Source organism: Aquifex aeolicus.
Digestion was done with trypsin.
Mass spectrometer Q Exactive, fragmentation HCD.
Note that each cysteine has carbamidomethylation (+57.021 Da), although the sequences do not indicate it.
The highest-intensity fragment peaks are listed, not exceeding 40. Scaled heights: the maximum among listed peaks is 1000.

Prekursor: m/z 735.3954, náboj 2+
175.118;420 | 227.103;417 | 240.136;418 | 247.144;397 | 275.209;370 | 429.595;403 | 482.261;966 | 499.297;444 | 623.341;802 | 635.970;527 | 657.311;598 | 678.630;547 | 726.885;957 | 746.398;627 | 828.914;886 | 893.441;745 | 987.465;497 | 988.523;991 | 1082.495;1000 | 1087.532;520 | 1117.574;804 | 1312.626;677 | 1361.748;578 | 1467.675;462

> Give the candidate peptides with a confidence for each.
{"(-17.03)-QIKEELENDLKK": "high, 99%"}

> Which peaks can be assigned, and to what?
y2 275.209
b4 482.261
y10++ 623.341
parent-NH3++ 726.885
y6 746.398
y8 988.523
b9 1082.495
y9 1117.574

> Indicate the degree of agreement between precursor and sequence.
The theoretical value, m/z 735.3959, yields a relative error of -0.7 ppm.

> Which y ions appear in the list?
y2, y6, y8, y9 and y10.

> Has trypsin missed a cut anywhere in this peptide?
2 in total, after K3 and K11.